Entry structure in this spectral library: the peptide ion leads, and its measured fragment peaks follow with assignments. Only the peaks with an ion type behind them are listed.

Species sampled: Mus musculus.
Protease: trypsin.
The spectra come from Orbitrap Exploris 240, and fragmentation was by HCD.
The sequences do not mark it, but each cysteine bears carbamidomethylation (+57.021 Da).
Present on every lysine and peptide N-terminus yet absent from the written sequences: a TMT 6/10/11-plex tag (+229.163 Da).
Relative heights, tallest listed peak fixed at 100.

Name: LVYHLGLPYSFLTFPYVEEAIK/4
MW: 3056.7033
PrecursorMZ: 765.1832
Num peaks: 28
110.0710 47 immonium H
120.0805 87 immonium F
136.0755 21 immonium Y
230.1695 44 intact tag
233.1283 30 int. PY-CO
261.1227 32 int. PY
376.2751 100 y1
442.3223 13 b2
456.7787 28 b6++
489.3589 47 y2
513.3192 44 b7++
560.3960 33 y3
605.3842 21 b3
634.3764 12 b9-H2O++
643.3775 12 b9++
677.8881 30 b10-H2O++
686.8948 21 b10++
689.4390 25 y4
742.4420 16 b4
751.4211 23 b11-H2O++
751.9229 31 b11-H2O++ isotope
760.9313 12 precursor-NH3++++
816.9705 22 b12++
818.4806 33 y5
858.4897 43 b13-H2O++
912.5492 15 b6
917.5512 12 y6
1025.6310 40 b7
Probability: 99%

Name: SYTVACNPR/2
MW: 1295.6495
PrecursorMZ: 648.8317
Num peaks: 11
133.0430 7 immonium C(cam)
136.0755 10 immonium Y
158.0923 7 y1-NH3
175.1187 48 y1
230.1697 100 intact tag
255.1447 14 y2-NH3
272.1713 8 y2
317.2021 6 b1
581.3132 9 b3
680.3820 11 b4
751.4167 10 b5
Probability: 99%

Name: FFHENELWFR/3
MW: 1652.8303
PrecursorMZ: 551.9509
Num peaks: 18
110.0712 47 immonium H
120.0807 100 immonium F
159.0916 6 immonium W
175.1188 8 y1
230.1698 22 intact tag
331.1866 7 b3++
377.2385 13 b1
395.7078 6 b4++
452.7292 5 b5++
496.3118 6 a2
508.2669 6 y3
517.2506 3 b6++
524.3071 26 b2
621.3502 5 y4
661.3649 4 b3
790.4102 5 b4
864.4366 7 y6
993.4798 4 y7
Probability: 99%